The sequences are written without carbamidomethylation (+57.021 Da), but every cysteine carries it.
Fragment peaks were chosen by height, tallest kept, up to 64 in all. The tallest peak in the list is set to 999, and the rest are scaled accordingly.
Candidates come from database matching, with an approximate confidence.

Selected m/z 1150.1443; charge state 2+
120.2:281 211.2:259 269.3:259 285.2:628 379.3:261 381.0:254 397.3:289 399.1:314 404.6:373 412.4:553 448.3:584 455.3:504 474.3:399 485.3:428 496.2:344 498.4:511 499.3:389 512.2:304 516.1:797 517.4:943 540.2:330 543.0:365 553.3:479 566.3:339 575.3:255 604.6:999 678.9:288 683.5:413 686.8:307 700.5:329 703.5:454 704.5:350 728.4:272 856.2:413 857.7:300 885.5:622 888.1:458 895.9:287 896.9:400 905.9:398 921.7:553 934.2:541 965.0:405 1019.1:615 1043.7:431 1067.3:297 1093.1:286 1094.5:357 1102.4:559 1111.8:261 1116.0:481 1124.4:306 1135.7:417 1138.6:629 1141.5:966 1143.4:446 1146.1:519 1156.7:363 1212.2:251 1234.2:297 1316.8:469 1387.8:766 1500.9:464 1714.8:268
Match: IVTSGAGAAALACLNLLVSLGATR [0.99]
Mods: only the fixed ones | Monoisotopic mass: 2298.2730 Da | Bond coverage: 11 of 23 | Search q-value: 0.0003 | Order not fixed by the main ion series: I1-G5, A6-G7, N15-L17, L20-R24
What each peak is: {"y6": 604.6, "p-H2O++": 1141.5, "y5": 517.4, "y13": 1387.8, "y19++": 921.7, "y12": 1316.8, "y14": 1500.9, "y7": 703.5, "y10": 1043.7, "y11": 1156.7, "a9": 700.5, "y17++": 857.7, "b9": 728.4}

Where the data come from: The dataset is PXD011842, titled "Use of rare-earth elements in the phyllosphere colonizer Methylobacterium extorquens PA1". Sample: Methylorubrum extorquens PA1. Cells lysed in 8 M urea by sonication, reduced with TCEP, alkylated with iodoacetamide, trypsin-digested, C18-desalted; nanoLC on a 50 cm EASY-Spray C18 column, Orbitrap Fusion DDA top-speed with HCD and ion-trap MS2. Sample conditions: strain: PA1; material: bacterial cells. Peptides were generated by digestion with trypsin. MS2 spectra: HCD, acquired on Orbitrap Fusion. The fragment scans are low resolution (about ±0.5 m/z).